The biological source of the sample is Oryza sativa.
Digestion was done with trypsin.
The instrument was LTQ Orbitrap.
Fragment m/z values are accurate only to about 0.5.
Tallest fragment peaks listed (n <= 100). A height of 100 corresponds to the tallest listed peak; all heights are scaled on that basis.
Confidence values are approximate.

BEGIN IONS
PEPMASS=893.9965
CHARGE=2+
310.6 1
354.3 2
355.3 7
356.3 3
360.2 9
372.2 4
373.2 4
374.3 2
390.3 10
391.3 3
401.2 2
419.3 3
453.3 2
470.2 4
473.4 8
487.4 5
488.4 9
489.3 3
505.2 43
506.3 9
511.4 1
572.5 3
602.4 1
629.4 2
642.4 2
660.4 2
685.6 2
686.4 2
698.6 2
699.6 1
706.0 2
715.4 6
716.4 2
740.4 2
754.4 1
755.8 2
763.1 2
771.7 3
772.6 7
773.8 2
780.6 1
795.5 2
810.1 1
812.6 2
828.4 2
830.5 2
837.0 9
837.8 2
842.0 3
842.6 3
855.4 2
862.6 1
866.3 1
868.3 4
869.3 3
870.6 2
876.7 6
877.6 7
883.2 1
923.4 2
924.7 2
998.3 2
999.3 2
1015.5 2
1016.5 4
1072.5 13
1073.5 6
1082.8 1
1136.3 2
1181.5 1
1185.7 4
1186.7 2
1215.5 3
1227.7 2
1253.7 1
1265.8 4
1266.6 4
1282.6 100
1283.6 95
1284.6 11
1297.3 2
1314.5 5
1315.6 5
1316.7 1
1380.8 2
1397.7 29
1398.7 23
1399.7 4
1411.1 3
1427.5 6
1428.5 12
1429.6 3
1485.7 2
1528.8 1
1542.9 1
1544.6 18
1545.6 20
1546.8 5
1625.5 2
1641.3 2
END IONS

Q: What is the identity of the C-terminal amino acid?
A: Lysine (K)

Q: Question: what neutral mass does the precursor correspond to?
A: 1785.978 Da. Working: subtract the proton mass 1.00728 from the m/z, then multiply by 2.

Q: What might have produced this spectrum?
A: NKFDPLWNSLVIGGVK (prob. 99%)

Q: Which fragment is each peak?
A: y4 = 360.2; y5 = 473.4; y6 = 572.5; y8 = 772.6; y10 = 1072.5; y11 = 1185.7; y12 = 1282.6; y13 = 1397.7; y14 = 1544.6; y15^2+ = 837.0; b3 = 390.3; b4 = 505.2; b6 = 715.4; b10 = 1215.5; y12-NH3 = 1265.8; b3-H2O = 372.2; b3-NH3 = 373.2; b4-H2O = 487.4; b4-NH3 = 488.4; b3 isotope = 391.3; b4-NH3 isotope = 489.3; b4 isotope = 506.3; b6 isotope = 716.4; y10 isotope = 1073.5; y11 isotope = 1186.7; y12-NH3 isotope = 1266.6; y12 isotope = 1283.6; y13 isotope = 1398.7

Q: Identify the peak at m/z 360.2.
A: The signal at m/z 360.2 corresponds to y4, namely the last 4 residues (GGVK), charge 1+.

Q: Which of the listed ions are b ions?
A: b3, b4, b6 and b10.